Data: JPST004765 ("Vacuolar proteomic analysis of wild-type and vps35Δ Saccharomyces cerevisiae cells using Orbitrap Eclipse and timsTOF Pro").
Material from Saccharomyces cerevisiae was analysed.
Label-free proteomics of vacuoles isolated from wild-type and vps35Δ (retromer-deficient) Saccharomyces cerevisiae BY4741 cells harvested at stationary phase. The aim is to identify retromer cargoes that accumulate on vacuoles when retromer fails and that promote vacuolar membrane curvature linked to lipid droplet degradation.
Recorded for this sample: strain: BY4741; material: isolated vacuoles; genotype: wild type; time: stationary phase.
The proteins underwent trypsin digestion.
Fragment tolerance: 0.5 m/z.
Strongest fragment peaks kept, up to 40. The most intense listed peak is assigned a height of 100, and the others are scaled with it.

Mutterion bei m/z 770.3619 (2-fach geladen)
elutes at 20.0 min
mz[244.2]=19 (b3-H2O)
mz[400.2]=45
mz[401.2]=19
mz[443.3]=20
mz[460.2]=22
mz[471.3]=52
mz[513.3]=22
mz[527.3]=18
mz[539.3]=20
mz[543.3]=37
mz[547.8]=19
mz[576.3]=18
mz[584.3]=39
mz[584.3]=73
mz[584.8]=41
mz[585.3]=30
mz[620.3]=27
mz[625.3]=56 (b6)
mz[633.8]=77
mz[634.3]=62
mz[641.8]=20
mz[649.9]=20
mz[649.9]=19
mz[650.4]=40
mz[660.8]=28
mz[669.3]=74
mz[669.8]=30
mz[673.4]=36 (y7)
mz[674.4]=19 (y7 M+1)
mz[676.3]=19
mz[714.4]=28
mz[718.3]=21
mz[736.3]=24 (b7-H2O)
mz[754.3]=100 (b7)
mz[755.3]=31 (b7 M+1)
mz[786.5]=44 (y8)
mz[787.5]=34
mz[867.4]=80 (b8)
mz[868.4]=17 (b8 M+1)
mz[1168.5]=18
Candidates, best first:
  SSSSFEEIGNEVALA (confidence 0.60)
  something unlisted (confidence 0.40)